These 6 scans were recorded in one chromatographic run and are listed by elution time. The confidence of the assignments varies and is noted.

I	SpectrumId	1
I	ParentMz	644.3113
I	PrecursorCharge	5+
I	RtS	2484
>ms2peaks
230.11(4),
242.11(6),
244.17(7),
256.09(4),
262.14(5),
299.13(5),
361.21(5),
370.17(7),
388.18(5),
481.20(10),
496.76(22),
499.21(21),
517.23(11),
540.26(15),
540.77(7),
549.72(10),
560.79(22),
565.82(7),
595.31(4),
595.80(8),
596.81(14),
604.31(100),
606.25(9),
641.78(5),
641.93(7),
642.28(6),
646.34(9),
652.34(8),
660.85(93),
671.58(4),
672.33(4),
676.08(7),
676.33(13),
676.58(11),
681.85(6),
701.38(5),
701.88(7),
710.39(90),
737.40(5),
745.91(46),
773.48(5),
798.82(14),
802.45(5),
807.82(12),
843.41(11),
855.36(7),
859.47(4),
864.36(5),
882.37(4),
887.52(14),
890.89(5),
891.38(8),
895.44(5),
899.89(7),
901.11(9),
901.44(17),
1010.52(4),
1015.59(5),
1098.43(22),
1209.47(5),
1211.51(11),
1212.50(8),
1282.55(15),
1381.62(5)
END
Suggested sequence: GATSAEPGSSN[Deamidated]HTNMGNLAVLSQGNTSSSRRK
ID confidence: medium
Next best: GATSAEPGSSNHTN[Deamidated]MGNLAVLSQGNTSSSRRK (very low)
The site of the modification is ambiguous.
Peak labels (best match): b3 at 230.11, internal PGS at 242.11, b4-H2O at 299.13, b5-H2O at 370.17, b5 at 388.18, y9^2+ at 496.76, b6-H2O at 499.21, b6 at 517.23, y10^2+ at 560.79, y11-H2O^2+ at 595.31, y11-NH3^2+ at 595.80, y11^2+ at 604.31, y12-NH3^2+ at 652.34, y12^2+ at 660.85, y13-H2O^2+ at 701.38, y13-H2O^2+ isotope at 701.88, y13^2+ at 710.39, y14-NH3^2+ at 737.40, y14^2+ at 745.91, b17-H2O^2+ at 798.82, y15^2+ at 802.45, b17^2+ at 807.82, b18-H2O^2+ at 855.36, y16^2+ at 859.47, b18^2+ at 864.36, b19-H2O^2+ at 890.89, b19-NH3^2+ at 891.38, b19^2+ at 899.89, y26^3+ at 901.11, y26^3+ isotope at 901.44, y19^2+ at 1010.52

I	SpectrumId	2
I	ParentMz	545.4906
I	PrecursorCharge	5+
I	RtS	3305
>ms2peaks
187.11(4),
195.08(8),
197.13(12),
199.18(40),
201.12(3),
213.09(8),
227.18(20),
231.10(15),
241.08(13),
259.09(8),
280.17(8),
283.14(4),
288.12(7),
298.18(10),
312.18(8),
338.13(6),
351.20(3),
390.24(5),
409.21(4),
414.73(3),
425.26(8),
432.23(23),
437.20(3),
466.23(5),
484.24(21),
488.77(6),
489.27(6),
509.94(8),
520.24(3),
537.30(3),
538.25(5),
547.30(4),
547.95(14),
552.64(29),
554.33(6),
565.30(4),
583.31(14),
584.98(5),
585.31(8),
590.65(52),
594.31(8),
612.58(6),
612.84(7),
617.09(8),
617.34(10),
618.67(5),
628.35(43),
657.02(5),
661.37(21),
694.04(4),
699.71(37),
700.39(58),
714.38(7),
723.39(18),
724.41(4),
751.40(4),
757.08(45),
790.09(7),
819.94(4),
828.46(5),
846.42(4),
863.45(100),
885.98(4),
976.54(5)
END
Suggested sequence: EEPVTADVINPMALRQREELREK
ID confidence: fairly high
Next best: nothing close
Peak labels: a2 at 231.10, b2-H2O at 241.08, b2 at 259.09, internal PVT-H2O at 280.17, internal TAD at 288.12, internal PVT at 298.18, b3-H2O at 338.13, b4-H2O at 437.20, internal PVTAD at 484.24, b5-H2O at 538.25, y13^3+ at 552.64, internal PVTADV at 583.31, y14^3+ at 590.65, y15^3+ at 628.35, y16^3+ at 661.37, y17^3+ at 699.71, y18^3+ at 723.39, y19^3+ at 757.08, y20^3+ at 790.09, y13-NH3^2+ at 819.94, y13^2+ at 828.46

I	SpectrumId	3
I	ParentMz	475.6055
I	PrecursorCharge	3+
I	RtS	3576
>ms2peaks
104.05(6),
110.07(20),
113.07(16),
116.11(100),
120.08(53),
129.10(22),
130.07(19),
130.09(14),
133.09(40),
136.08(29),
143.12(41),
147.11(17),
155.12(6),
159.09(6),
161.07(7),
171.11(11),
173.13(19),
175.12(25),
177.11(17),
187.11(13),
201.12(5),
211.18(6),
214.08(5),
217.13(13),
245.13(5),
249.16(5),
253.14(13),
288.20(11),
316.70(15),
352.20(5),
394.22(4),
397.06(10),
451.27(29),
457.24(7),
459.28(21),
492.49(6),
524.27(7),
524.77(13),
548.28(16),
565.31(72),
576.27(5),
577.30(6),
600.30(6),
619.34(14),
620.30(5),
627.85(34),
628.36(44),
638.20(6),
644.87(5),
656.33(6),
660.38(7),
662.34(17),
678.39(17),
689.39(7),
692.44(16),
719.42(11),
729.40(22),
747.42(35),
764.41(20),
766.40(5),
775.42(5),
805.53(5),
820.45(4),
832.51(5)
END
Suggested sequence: GLYRGLSLNYIR
ID confidence: high
Next best: nothing close
Peak labels: imm(Y) at 136.08, a2 at 143.12, b2 at 171.11, y1 at 175.12, y2 at 288.20, y3 at 451.27, y4-NH3 at 548.28, y4 at 565.31, y10-NH3^2+ at 619.34, y10^2+ at 627.85, y10^2+ isotope at 628.36, b6 at 660.38, y5 at 678.39, a7 at 719.42, b7-H2O at 729.40, b7 at 747.42

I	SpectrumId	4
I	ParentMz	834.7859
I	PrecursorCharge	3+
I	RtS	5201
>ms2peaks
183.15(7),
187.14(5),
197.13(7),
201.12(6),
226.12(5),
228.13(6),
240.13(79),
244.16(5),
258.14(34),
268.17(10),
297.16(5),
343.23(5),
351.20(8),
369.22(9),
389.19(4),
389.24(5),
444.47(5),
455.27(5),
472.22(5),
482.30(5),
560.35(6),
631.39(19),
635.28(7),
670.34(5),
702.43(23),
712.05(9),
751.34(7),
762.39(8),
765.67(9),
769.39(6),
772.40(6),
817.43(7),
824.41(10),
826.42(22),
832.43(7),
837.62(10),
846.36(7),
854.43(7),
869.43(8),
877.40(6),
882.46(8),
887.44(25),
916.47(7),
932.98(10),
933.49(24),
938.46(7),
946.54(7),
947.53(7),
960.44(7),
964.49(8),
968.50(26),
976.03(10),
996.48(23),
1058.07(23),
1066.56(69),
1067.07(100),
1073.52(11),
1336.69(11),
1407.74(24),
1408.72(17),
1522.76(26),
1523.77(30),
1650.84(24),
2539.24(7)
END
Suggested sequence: GTVLPVATIQN[Deamidated]ASTAMLMAASVARK
ID confidence: fairly high
Next best: nothing close
Peak labels: internal PV at 197.13, internal TV at 201.12, b3-H2O at 240.13, b3 at 258.14, internal PVA at 268.17, internal PVAT at 369.22, internal PVATI at 482.30, y5 at 560.35, y6 at 631.39, y7 at 702.43, y17^2+ at 882.46, y18^2+ at 932.98, y9 at 946.54, y19^2+ at 968.50, y21-NH3^2+ at 1058.07, y21^2+ at 1066.56, y21^2+ isotope at 1067.07, y13 at 1336.69, y14 at 1407.74, b15-NH3 at 1408.72, y15 at 1522.76, y15 isotope at 1523.77, y16 at 1650.84

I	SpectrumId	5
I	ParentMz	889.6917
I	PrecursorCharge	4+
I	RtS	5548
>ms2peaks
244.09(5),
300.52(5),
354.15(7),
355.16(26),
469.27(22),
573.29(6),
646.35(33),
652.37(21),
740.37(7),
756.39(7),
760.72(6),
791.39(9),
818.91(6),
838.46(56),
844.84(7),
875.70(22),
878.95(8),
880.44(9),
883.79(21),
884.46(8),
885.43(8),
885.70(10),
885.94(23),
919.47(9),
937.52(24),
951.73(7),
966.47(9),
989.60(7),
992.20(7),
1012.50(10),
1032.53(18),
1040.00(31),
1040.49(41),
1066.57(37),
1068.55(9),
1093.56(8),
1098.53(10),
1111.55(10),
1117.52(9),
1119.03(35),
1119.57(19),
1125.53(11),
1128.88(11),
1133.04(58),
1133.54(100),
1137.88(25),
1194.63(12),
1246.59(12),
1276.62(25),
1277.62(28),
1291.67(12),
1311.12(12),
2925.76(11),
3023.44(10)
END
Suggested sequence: [Carbamyl]-TNIIRDYLEDQQGGREFWPQEVWSRYVK
ID confidence: high
Next best: nothing close
Peak labels: b3-NH3 at 355.16, y7^2+ at 469.27, y10^2+ at 646.35, y5 at 652.37, b6 at 756.39, y18^3+ at 760.72, y6 at 838.46, prec-NH3^4+ at 885.43, b7 at 919.47, y7 at 937.52, b16^2+ at 966.47, y16^2+ at 1012.50, b8 at 1032.53, b17^2+ at 1040.00, y8 at 1066.57, b18^2+ at 1133.04, b18^2+ isotope at 1133.54, y27^3+ at 1137.88, y9 at 1194.63, b10 at 1276.62, b10 isotope at 1277.62, y10 at 1291.67

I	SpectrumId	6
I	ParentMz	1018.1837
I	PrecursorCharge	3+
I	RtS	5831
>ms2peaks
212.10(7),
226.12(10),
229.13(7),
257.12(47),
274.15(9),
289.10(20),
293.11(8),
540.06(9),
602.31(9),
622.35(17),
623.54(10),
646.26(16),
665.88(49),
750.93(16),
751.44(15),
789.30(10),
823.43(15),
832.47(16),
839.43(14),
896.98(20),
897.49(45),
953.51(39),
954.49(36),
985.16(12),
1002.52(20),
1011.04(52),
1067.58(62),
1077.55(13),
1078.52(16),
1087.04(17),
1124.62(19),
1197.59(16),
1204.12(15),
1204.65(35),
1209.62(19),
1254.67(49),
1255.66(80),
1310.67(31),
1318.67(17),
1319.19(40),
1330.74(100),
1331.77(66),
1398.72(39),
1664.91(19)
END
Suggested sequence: [Carbamyl]-NVC[Carbamidomethyl]QTC[Carbamidomethyl]LLDLEYGLPIQVRDAGLSFK
ID confidence: fairly high
Next best: nothing close
Peak labels: a2 at 229.13, b2 at 257.12, internal C[Carbamidomethyl]Q at 289.10, internal EY at 293.11, y6 at 622.35, b5 at 646.26, y12^2+ at 665.88, y14^2+ at 750.93, y15^2+ at 832.47, y16^2+ at 896.98, y17^2+ at 953.51, y18-NH3^2+ at 1002.52, y18^2+ at 1011.04, y19^2+ at 1067.58, y21^2+ at 1204.12, y22^2+ at 1254.67, y23^2+ at 1318.67, y12 at 1330.74, y24^2+ at 1398.72

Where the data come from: Sample organism: Homo sapiens. Conditions of this sample: strain: U2OS; treatment: hydroxyurea; time: 2 h; extract: His10-SUMO-2 conjugate purification (denaturing). enzyme=trypsin. Fragmentation type: HCD.